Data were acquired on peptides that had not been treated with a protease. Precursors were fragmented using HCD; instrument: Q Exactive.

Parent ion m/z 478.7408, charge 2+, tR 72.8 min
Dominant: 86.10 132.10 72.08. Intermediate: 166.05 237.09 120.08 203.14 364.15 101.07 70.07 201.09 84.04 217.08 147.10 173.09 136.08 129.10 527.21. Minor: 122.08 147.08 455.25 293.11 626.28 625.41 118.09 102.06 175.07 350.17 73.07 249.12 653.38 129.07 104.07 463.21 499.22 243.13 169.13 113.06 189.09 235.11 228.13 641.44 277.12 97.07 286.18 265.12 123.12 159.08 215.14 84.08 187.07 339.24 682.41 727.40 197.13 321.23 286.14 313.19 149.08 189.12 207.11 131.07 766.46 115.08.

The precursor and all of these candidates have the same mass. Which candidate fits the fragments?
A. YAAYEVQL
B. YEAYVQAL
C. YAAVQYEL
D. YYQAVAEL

Answer: B, YEAYVQAL. Matching b and y ions: 2 for A, 6 for B, 2 for C and 1 for D.

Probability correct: 0.99
Peak identities:
y1 132.10
y2 203.14
b2 293.11
b3 364.15
b4 527.21
b5 626.28
y3-H2O 313.19
a2 265.12
a4 499.22
imm(V) 72.08
imm(E-H2O) 84.04
imm(L/I) 86.10
imm(Q) 101.07
imm(E) 102.06
imm(Y) 136.08